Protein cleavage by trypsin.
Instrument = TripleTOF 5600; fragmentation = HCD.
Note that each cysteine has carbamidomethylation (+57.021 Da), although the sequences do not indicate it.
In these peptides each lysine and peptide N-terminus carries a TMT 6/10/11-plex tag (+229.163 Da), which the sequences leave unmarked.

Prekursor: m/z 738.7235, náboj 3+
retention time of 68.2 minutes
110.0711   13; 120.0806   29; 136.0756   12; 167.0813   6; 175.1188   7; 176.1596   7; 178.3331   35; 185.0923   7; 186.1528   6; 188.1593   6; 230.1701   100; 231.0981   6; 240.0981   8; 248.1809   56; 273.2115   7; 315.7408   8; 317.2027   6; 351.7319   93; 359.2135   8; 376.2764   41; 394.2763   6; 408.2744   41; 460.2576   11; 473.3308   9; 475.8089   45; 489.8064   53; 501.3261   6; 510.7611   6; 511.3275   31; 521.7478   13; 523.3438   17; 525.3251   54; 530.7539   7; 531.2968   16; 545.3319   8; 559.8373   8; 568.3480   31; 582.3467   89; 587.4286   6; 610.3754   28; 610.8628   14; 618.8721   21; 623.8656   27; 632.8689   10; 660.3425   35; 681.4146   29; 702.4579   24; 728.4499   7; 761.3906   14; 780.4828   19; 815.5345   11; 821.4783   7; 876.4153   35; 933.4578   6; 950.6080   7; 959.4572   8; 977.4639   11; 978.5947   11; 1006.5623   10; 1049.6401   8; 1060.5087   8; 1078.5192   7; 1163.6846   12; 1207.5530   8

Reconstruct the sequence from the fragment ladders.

Precursor: m/z 738.7235; charge: 3+; neutral mass: 2213.149 Da.

y ladder (C-terminus first), start = water + proton (19.018):
y1 376.2764: +357.2586 = K(+229.16)
y2 523.3438: +147.0674 = F
y3 610.3754: +87.0316 = S
y4 681.4146: +71.0392 = A
y5 780.4828: +99.0682 = V
Spacing between the final y ion and MH+: 1433.67 = a gap (residues unknown)

From a start of one proton (1.007), the b ions read from the N-terminal end:
b1 359.2135: +358.2062 = E with the terminal +229.16
b2 460.2576: +101.0441 = T
b3 531.2968: +71.0392 = A
b4 660.3425: +129.0457 = E
b5 761.3906: +101.0481 = T
b6 876.4153: +115.0247 = D
b7 977.4639: +101.0486 = T
b8 1078.5192: +101.0553 = T
b9 1207.5530: +129.0338 = E

b 1207.5530 plus y 780.4828 differs from the neutral mass plus two protons by 227.13 = tentatively A + R, or L/I + N, or Q + V, order unknown

The steps fix ETAETDTTE<gap 227.13>VASFK, where a mass stands for residues that they leave open.

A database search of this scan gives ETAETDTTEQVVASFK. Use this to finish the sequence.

QV weighs 227.127, for the gap of 227.13.
Calculated mass 2213.147 Da; observed 2213.149 Da.

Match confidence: 99%
Ion assignments:
376.2764 y1 +K
523.3438 y2 +F
610.3754 y3 +S
681.4146 y4 +A
780.4828 y5 +V
359.2135 b1 +E
460.2576 b2 +T
531.2968 b3 +A
660.3425 b4 +E
761.3906 b5 +T
876.4153 b6 +D
977.4639 b7 +T
1078.5192 b8 +T
1207.5530 b9 +E
959.4572 b7-H2O
1060.5087 b8-H2O
120.0806 imm F
230.1701 cleaved tag